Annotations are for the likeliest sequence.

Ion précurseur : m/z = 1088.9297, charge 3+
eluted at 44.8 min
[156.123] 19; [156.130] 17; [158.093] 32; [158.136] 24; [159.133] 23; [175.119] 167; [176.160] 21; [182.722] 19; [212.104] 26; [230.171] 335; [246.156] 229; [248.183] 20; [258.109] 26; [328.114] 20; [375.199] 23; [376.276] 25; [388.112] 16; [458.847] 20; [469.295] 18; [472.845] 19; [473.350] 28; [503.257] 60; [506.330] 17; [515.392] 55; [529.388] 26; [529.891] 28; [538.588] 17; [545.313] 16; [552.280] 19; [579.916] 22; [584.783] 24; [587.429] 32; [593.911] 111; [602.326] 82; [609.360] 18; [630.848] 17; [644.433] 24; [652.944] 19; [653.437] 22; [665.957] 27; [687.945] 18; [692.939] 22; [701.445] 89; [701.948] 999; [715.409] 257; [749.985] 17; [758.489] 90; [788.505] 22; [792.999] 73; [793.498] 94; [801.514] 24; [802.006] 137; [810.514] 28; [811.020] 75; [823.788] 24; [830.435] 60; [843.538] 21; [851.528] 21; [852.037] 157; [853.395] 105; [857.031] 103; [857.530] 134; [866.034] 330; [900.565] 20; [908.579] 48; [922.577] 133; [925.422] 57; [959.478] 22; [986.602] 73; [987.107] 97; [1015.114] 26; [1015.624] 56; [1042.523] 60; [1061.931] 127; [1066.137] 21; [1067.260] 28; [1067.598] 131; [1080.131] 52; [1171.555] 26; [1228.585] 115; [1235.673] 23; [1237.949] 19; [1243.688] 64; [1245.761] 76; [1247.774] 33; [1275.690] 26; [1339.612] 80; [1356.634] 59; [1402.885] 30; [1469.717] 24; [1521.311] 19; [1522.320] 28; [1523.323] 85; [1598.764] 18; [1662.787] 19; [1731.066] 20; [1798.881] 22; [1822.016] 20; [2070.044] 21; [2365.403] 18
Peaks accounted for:
  158.093 y1-NH3
  175.119 y1
  230.171 whole tag
  246.156 y2
  258.109 internal-QE
  375.199 y3
  472.845 b2++
  503.257 y4
  529.388 b3++
  529.891 b3++ isotope
  587.429 b1
  593.911 b4++
  602.326 y5
  644.433 b5++
  692.939 b6-H2O++
  701.445 internal-K[TMT6plex]LET
  701.948 b6++
  715.409 y6
  758.489 b7++
  792.999 b8-H2O++
  793.498 b8-NH3++
  802.006 b8++
  830.435 y7
  857.031 b9-H2O++
  857.530 b9-NH3++
  866.034 b9++
  922.577 b10++
  959.478 y8
  987.107 b11++
  1042.523 y9-CH4SO
  1067.598 precursor-CH4SO+++
  1080.131 b13++
  1171.555 y10-CH4SO
  1228.585 y11-CH4SO
  1275.690 b16++
  1402.885 b6
  1598.764 y14-CH4SO
  1731.066 b9
  1798.881 y16-CH4SO
Sequences that fit:
  [TMT6plex]-K[TMT6plex]K[TMT6plex]LETDISQIQ[Deamidated]GEM[Oxidation]EDIVQEAR [0.75]
  [TMT6plex]-K[TMT6plex]K[TMT6plex]LETDISQIQGEM[Oxidation]EDIVQEAR selected as M+1 [0.10]
Observed mass: 3263.767 Da

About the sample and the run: The biological source of the sample is Mus musculus. Recorded for this sample: strain: C57BL/6 background; material: tibialis anterior muscle; health: mixed: healthy and Duchenne muscular dystrophy models; time: 80 weeks of age; multiplexed genotypes: wild type, mdx, mdx52 (3 mice each); fraction: IEF fraction 46. Proteolysis: trypsin. The instrument in this experiment was Q Exactive; ions were fragmented by HCD.